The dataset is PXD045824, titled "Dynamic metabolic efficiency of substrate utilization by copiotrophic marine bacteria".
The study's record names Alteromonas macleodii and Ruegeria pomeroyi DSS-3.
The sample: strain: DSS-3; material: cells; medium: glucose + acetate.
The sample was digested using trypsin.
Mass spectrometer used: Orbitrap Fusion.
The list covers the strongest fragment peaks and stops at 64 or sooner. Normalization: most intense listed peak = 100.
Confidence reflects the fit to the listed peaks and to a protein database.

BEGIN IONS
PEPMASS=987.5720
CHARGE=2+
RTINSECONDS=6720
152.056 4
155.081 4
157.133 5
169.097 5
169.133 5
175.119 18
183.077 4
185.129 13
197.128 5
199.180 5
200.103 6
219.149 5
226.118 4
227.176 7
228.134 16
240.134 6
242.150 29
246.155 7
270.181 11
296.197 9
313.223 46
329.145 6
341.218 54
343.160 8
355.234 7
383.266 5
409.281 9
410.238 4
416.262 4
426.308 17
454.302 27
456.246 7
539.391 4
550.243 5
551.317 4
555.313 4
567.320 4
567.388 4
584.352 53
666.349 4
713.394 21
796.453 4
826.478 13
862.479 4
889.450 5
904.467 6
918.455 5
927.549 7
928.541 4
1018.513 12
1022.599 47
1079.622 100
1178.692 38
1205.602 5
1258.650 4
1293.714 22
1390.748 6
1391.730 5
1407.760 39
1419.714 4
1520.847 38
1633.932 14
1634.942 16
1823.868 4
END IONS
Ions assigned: 155.081 = int. GP, 157.133 = a2, 169.097 = int. PA, 169.133 = int. PV-CO, 175.119 = y1, 185.129 = b2, 197.128 = int. PV, 199.180 = int. IL-CO, 226.118 = int. PAG, 227.176 = int. IL, 228.134 = int. LN, 242.150 = b3, 246.155 = y2, 270.181 = int. GVI, 313.223 = a4, 329.145 = int. NDV, 341.218 = b4, 343.160 = int. LND, 383.266 = int. GVIL, 410.238 = int. PAGIA, 416.262 = y4, 426.308 = a5, 454.302 = b5, 456.246 = int. ILND, 539.391 = a6, 567.320 = y6-NH3, 567.388 = b6, 584.352 = y6, 713.394 = y7, 796.453 = b8, 826.478 = y8, 1022.599 = y10, 1079.622 = y11, 1178.692 = y12, 1293.714 = y13, 1407.760 = y14, 1520.847 = y15, 1633.932 = y16, 1634.942 = y16 M+1
Call: LAGVILNDVGPVIEPAGIAR (very strong)
Calculated monoisotopic mass: 1973.1310 Da; Precursor error: -0.8 ppm; Cleavages seen: 15 of 19; Source protein: Hydrolase, alpha/beta fold family (SPOA0436, Q5LKE5); Protein positions: 112-131; Taxon: Ruegeria pomeroyi; Order not shown by the fragments: L1-A2, P11-V12, P15-A16, G17-I18